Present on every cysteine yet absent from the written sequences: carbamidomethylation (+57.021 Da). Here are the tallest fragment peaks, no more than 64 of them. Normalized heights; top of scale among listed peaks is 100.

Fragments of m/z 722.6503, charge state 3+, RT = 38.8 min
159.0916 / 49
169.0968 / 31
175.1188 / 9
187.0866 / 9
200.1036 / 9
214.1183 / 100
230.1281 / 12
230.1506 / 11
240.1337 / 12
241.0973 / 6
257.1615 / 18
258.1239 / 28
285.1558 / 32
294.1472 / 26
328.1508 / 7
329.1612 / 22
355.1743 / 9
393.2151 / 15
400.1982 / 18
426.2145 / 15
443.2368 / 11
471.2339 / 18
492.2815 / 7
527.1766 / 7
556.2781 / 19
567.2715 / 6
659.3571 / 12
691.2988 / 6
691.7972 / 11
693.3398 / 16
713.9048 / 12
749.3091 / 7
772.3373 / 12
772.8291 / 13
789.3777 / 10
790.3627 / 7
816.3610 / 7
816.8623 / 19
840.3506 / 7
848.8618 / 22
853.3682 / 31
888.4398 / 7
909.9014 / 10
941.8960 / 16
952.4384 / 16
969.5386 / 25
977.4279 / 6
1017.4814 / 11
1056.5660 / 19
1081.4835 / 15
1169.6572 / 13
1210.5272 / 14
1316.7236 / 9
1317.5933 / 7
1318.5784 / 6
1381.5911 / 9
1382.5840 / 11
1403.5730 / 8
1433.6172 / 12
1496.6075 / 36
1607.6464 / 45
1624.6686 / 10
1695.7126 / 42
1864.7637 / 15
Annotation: [(159.0916, "imm(W)"), (200.1036, "AQ internal"), (214.1183, "b3"), (230.1281, "AW-CO internal"), (230.1506, "y2-CH4SO"), (257.1615, "a4"), (258.1239, "AW internal"), (285.1558, "b4"), (294.1472, "y2"), (329.1612, "AAW internal"), (393.2151, "y3"), (400.1982, "HYV internal"), (443.2368, "a5"), (471.2339, "b5"), (492.2815, "y4-CH4SO"), (556.2781, "y4"), (691.2988, "y11(2+)"), (693.3398, "y5"), (853.3682, "y6"), (888.4398, "y7-CH4SO"), (952.4384, "y7"), (1017.4814, "y8-CH4SO"), (1081.4835, "y8"), (1210.5272, "y9"), (1317.5933, "y11-CH4SO"), (1381.5911, "y11"), (1382.5840, "y11 isotope"), (1496.6075, "y12"), (1607.6464, "y13-NH3"), (1624.6686, "y13"), (1695.7126, "y14"), (1864.7637, "y15-NH3")]
Peptide call: AAAAWAQDGNEEVCHYVM[Oxidation]K
Match confidence: 0.99
Mods: oxidation on M18
Elemental formula: C92H136N26O31S2
Monoisotopic mass: 2164.9306 Da
Explained intensity: 65%
From protein: Nuclease PA3 (SMACR_03738, A0A8S8ZHT6)
Precursor neutral mass: 2164.929 Da
Residues the ladder does not order: G9-N10, M18-K19
Looks chimeric with: KFLSPSSLVAGNPK (2+, m/z 722.91): y10 969.5386, y11 1056.5660, y12 1169.6572, y13 1316.7236

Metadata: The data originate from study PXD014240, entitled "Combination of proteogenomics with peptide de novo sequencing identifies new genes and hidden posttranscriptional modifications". Organism(s): Sordaria macrospora. Sample details: strain: R19027 (wild type); genotype: wild type; genome: PRJNA391581; material: mycelium; time: 7 days; medium: BMM liquid medium; method: trypsin digestion, pH 8. Protease for the digest: trypsin.